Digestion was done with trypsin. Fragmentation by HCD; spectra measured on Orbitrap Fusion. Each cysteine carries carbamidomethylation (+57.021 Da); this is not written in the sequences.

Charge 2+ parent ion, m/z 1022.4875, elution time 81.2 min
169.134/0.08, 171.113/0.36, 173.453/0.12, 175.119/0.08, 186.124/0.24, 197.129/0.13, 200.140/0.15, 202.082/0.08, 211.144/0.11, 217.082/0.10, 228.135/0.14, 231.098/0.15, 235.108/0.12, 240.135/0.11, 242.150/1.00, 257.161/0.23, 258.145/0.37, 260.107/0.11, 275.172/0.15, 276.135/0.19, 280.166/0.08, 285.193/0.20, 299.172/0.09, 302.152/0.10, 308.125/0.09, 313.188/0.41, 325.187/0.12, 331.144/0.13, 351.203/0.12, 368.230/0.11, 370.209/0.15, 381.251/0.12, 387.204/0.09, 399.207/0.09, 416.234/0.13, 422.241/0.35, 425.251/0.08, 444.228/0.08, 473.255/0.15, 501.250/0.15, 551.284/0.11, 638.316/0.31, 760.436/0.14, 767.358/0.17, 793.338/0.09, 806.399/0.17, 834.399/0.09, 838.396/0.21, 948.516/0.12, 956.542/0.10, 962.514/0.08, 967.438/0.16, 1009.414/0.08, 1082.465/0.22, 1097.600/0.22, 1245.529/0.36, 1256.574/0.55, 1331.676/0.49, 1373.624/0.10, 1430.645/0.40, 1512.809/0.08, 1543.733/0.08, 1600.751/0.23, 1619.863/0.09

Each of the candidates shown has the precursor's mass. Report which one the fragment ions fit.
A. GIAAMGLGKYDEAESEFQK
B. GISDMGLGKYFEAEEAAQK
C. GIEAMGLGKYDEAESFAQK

Answer: A

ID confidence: almost certain, 99%
Interpreted peaks: 171.113 (b2), 186.124 (internal-GK), 217.082 (internal-ES), 228.135 (internal-GLG), 242.150 (b3), 257.161 (y2-H2O), 258.145 (y2-NH3), 260.107 (internal-AMG), 275.172 (y2), 276.135 (internal-FQ), 285.193 (a4), 302.152 (internal-MGL), 313.188 (b4), 331.144 (internal-AAMG), 387.204 (internal-IAAM), 416.234 (a5), 422.241 (y3), 444.228 (b5), 473.255 (a6), 501.250 (b6), 551.284 (y4), 638.316 (y5), 767.358 (y6), 838.396 (y7), 962.514 (b10), 967.438 (y8), 1082.465 (y9), 1245.529 (y10), 1373.624 (y11), 1430.645 (y12), 1543.733 (y13), 1600.751 (y14)